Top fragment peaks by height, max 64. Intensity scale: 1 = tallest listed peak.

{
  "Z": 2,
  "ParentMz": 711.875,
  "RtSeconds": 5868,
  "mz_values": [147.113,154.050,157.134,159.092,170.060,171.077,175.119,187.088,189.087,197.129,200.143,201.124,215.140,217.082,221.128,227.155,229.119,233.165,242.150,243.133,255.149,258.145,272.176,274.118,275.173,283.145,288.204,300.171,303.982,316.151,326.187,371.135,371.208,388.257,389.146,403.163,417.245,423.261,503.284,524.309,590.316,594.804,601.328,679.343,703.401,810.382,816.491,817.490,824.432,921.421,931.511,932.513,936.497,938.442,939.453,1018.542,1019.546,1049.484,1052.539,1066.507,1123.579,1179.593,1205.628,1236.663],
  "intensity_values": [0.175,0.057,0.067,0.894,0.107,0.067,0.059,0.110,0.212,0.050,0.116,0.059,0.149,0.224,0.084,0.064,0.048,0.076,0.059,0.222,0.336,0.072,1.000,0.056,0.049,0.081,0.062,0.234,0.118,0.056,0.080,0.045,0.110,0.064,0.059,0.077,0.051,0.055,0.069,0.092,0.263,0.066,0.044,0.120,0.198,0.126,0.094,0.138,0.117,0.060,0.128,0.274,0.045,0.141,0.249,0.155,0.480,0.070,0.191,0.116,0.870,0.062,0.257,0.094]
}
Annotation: y1+ +K (147.113), y3+ +YI (423.261), y4+ +T (524.309), y6+ +NW (824.432), y7+ +D (939.453), y8+ +L (1052.539), y9+ +A (1123.579), y10+ +I (1236.663), b2+ +WI (300.171), b3+ +A (371.208), a2+ (272.176), int. LD-CO (201.124), int. LD (229.119), imm(W) (159.092)
Sequence: WIALDNWTYIK
P(correct): 0.99
Other candidates: none
Explained intensity: 42%
Bond coverage: 8 of 10
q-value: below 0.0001
Looks chimeric with: SEWSDLLSDLQK (2+, m/z 710.85): b2+ (217.082), y2+ (275.173), y3+ (388.257), b3+ (403.163), y4+ (503.284), y5+ (590.316), y6+ (703.401), y8+ (931.511), y9+ (1018.542)

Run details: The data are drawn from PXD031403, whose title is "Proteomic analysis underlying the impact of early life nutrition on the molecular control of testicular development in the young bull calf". Organism of origin: Bos taurus. The sample: material: testes parenchyma. Cleaved with trypsin. Tandem mass spectra were obtained on Q Exactive by means of HCD fragmentation.